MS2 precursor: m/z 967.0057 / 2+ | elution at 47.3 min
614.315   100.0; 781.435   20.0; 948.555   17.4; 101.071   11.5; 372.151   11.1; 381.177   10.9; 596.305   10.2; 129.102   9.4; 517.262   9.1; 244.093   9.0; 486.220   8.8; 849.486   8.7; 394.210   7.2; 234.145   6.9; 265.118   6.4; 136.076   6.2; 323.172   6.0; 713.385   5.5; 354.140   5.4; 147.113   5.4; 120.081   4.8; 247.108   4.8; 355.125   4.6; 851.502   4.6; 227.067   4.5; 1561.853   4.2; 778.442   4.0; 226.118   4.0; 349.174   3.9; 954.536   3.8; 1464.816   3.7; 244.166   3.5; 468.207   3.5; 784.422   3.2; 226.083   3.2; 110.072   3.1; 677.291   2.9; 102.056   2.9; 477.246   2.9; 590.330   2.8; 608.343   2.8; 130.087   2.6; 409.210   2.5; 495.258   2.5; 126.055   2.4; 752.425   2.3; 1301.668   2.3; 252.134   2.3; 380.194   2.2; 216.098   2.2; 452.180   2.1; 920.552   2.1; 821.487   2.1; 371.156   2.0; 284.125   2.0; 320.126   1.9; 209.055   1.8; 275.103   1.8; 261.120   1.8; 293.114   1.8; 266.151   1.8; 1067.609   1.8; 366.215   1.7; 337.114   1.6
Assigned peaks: 147.113 y1 +K; 234.145 y2 +S; 349.174 y3 +D; 517.262 y5 +PA; 614.315 y6 +P; 713.385 y7 +V; 784.422 y8 +A; 954.536 y10 +GL; 1067.609 y11 +L; 1464.816 y16; 1561.853 y17 +P; 781.435 y17++; 244.093 b2 +QD; 372.151 b3 +Q; 129.102 y1-H2O; 130.087 y1-NH3; 596.305 y6-H2O; 226.083 b2-H2O; 227.067 b2-NH3; 354.140 b3-H2O; 355.125 b3-NH3; 452.180 b4-NH3; 677.291 b7-NH3; 101.071 a1; 216.098 a2; 226.118 internal QP; 252.134 internal PPG; 266.151 internal PPA; 284.125 internal PAD; 323.172 internal QPP; 371.156 internal PADS; 380.194 internal QPPG; 381.177 internal PPAD; 394.210 internal PPGAA; 468.207 internal PPADS; 495.258 internal PPGAAT
Suggested sequence: QDQPPGAATLGLAVPPADSK [0.99]
Modifications: none
Formula: C84H137N23O29
Precursor mass error: +0.8 ppm
Intensity explained: 73%
Observed mass: 1931.997 Da
Order taken from the database: Q1-D2, P5-T9, G11-L12, P16-A17

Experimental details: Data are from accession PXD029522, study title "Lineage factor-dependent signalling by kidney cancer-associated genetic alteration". The analysed material came from Homo sapiens. Sample conditions: material: cells; health: clear cell renal cell carcinoma; treatment: anti-HIF2A pull-down. The digestion used trypsin. The instrument was Q Exactive, and the fragmentation method was HCD.